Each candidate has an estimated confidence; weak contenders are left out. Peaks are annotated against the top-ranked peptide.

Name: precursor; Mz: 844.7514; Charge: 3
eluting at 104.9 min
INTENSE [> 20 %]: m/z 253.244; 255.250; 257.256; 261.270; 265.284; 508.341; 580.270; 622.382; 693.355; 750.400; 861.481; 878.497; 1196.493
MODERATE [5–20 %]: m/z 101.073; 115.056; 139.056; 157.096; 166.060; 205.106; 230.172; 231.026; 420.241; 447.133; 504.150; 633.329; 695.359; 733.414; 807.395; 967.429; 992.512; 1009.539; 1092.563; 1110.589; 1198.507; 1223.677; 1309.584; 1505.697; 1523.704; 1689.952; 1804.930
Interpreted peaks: 420.241: b1; 508.341: y2; 580.270: b2; 622.382: y3; 693.355: b3; 733.414: y4-17; 807.395: b5; 861.481: y5-17; 878.497: y5; 967.429: b6; 992.512: y6-17; 1009.539: y6; 1110.589: y7; 1196.493: b8; 1223.677: y8; 1309.584: b9; 1505.697: b11-18; 1523.704: b11
Proposed peptides:
  [TMTpro]-DC[Carbamidomethyl]IGGC[Carbamidomethyl]NDLITMQQNGK[TMTpro] | very high, 99%
Modified residues: a TMTpro tag on the N-terminus, carbamidomethylation on C2, carbamidomethylation on C6 and a TMTpro tag on K17
Elemental formula: C91[13C]14H176N26[15N]4O35S3
Calculated mass: 2531.2428 Da
Precursor error: -4.1 ppm
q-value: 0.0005
Taxon: Cricetulus griseus
Observed mass: 2531.232 Da
Residues the ladder does not order: N7-D8, G16-K17

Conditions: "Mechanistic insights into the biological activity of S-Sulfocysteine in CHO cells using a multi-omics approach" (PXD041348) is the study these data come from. Sampled organism(s): Cricetulus griseus. Conditions of this sample: run type: fraction series; strain: CHO-K1 GS; material: cells; extract: tryptic peptides, high pH reversed-phase fraction; fraction: fraction 2. Enzymatic digestion was performed using trypsin. Instrument of acquisition: timsTOF Pro.